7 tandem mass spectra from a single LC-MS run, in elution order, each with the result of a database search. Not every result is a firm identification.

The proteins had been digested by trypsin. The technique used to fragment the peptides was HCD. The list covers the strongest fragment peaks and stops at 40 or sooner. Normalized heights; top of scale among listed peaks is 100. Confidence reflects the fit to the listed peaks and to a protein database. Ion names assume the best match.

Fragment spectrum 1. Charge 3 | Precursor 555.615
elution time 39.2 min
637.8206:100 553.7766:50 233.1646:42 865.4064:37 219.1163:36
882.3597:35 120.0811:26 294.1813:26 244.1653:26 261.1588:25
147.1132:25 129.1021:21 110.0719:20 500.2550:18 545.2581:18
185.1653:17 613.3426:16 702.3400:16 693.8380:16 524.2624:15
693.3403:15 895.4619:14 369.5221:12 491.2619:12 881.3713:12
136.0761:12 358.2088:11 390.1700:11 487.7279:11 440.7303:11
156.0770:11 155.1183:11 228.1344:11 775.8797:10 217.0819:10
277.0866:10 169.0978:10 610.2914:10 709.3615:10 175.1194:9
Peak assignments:
- y_1 +R, 175.1194
- y_8++, 440.7303
- y_10++ +PE, 553.7766
- y_12++ +PA, 637.8206
- y_13++ +E, 702.3400
- y_14++ +F, 775.8797
- b_2 +IF, 261.1588
- y_10-NH3++, 545.2581
- y_13-H2O++, 693.3403
- y_13-NH3++, 693.8380
- a_2, 233.1646
- internal PA, 169.0978
- internal ES, 217.0819
- imm. H, 110.0719
- imm. F, 120.0811
Putative peptide: IFEPAPESHNGRPGR via the M+1 peak
Estimated probability: 90%
Calculated monoisotopic mass: 1662.8227 Da
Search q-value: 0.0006
Order taken from the database: P4-A5, P6-E7, S8-G14

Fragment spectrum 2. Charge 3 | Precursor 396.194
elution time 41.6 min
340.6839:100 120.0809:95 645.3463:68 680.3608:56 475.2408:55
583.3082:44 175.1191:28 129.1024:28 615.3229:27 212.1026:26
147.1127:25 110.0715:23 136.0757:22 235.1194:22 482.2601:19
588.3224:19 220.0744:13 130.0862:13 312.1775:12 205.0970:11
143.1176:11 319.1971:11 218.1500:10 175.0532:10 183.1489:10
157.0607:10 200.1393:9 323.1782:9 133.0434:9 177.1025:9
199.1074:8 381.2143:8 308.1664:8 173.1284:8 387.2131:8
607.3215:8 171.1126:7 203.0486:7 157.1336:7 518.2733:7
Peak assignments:
- y_1 +K, 147.1127
- y_2 +A, 218.1500
- y_3 +Y, 381.2143
- y_4 +H, 518.2733
- y_5 +P, 615.3229
- y_5++, 308.1664
- y_1-H2O, 129.1024
- y_1-NH3, 130.0862
- y_2-H2O, 200.1393
- a_1, 133.0434
- a_2, 220.0744
- imm. H, 110.0715
- imm. Y, 136.0757
Putative peptide: C(cam)SPNIPHYAK
Estimated probability: 95%
Calculated monoisotopic mass: 1185.5601 Da
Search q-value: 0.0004
Cleavage: one end was not made by the enzyme
Order taken from the database: C1-I5

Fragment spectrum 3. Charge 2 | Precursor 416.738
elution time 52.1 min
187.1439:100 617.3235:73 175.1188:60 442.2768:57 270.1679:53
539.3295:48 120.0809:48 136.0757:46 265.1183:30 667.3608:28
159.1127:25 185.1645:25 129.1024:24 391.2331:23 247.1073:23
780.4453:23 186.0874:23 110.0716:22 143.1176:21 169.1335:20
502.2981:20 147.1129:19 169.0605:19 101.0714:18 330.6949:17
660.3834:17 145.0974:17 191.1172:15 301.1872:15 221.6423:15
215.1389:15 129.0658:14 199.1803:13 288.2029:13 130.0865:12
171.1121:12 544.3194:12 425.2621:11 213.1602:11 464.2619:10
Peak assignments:
- y_1 +R, 175.1188
- y_3 +W(kyn)V, 464.2619
- y_5 +PV, 660.3834
- y_5++, 330.6949
- a_2, 145.0974
Putative peptide: TAPVW(kyn)VR
Estimated probability: 30%

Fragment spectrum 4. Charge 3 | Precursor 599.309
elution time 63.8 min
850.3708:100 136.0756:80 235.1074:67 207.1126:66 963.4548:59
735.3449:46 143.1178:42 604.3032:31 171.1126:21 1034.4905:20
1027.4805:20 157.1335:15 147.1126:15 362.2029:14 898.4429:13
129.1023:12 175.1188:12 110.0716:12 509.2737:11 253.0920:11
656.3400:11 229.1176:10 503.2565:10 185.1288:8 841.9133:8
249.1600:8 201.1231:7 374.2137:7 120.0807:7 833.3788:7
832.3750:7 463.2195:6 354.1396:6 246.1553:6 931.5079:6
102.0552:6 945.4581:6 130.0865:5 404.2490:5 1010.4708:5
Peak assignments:
- y_1 +K, 147.1126
- y_4 +TGV, 404.2490
- y_9, 931.5079
- y_16++, 841.9133
- b_2 +IA, 185.1288
- y_1-H2O, 129.1023
- y_1-NH3, 130.0865
- a_2, 157.1335
- imm. E, 102.0552
- imm. H, 110.0716
Putative peptide: IATNHAQEGGNWLTGVK
Estimated probability: 85%
Calculated monoisotopic mass: 1794.9013 Da
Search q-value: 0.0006
Cleavage: one end was not made by the enzyme
Order taken from the database: T3-E8, G9-L13, T14-V16

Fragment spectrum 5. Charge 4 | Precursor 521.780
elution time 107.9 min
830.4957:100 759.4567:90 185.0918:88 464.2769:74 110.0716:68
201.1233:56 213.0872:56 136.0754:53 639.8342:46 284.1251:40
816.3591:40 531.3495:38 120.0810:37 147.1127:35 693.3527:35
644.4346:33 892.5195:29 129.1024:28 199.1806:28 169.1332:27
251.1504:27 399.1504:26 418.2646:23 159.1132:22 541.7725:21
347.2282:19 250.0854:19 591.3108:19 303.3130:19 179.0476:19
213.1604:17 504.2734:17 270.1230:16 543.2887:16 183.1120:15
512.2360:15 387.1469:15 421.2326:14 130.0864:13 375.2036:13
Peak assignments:
- y_1 +C(cam), 179.0476
- y_2 +A, 250.0854
- y_3 +H, 387.1469
- y_9++, 541.7725
- y_10++ +V, 591.3108
- y_11++ +P, 639.8342
- b_6, 693.3527
- a_2, 201.1233
- imm. H, 110.0716
Putative peptide: DILHVDIPVTRPDILHAC(cam)
Estimated probability: 90%
Calculated monoisotopic mass: 2083.0884 Da
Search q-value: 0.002
Cleavage: one end was not made by the enzyme
Order taken from the database: D1-D6, T10-L15

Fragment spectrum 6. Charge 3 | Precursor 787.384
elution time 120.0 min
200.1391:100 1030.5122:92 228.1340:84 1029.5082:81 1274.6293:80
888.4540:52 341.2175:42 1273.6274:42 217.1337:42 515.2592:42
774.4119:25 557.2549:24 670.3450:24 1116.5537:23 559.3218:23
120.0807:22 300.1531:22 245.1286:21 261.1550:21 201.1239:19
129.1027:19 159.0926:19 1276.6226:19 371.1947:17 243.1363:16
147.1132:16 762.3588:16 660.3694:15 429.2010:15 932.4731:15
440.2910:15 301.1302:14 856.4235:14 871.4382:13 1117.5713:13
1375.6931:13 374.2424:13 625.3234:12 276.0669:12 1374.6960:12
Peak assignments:
- y_1 +K, 147.1132
- y_2 +N, 261.1550
- y_3 +L, 374.2424
- y_5 +GQ, 559.3218
- y_6 +T, 660.3694
- y_7 +N, 774.4119
- y_8 +N, 888.4540
- y_10 +DI, 1116.5537
- y_17++, 1030.5122
- b_3 +ADL, 300.1531
- b_4 +E, 429.2010
- b_5 +Q, 557.2549
- b_6 +I, 670.3450
- b_7 +W, 856.4235
- y_1-H2O, 129.1027
- y_4-NH3++, 243.1363
- y_8-NH3, 871.4382
- internal LEQ, 371.1947
- imm. W, 159.0926
Putative peptide: ADLEQIWNLC(cam)DINNTGQLNK via the M+1 peak
Estimated probability: 95%
Calculated monoisotopic mass: 2358.1274 Da
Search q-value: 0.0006
Order taken from the database: A1-L3, N8-C10, D11-I12, G16-Q17

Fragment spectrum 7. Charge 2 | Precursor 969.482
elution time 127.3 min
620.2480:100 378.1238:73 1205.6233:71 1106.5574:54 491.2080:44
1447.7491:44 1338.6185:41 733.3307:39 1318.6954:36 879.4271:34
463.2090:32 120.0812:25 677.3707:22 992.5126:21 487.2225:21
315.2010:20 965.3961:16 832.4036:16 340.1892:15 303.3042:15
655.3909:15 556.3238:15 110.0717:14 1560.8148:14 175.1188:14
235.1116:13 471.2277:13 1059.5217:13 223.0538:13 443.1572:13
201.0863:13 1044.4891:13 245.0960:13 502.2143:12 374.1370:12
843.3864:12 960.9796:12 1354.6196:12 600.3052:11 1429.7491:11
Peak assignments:
- y_1 +R, 175.1188
- y_6, 677.3707
- y_8 +SD, 879.4271
- y_9 +L, 992.5126
- y_10 +N, 1106.5574
- y_11 +V, 1205.6233
- y_12 +I, 1318.6954
- y_13 +E, 1447.7491
- y_14 +L, 1560.8148
- b_3 +C(pyrocam)PH, 378.1238
- b_4 +L, 491.2080
- b_5 +E, 620.2480
- b_6 +I, 733.3307
- b_7 +V, 832.4036
- b_9 +NL, 1059.5217
- y_13-H2O, 1429.7491
- b_2-H2O, 223.0538
- a_4, 463.2090
- imm. H, 110.0717
- imm. F, 120.0812
Putative peptide: C(pyrocam)PHLEIVNLSDNAFGLR
Estimated probability: 70%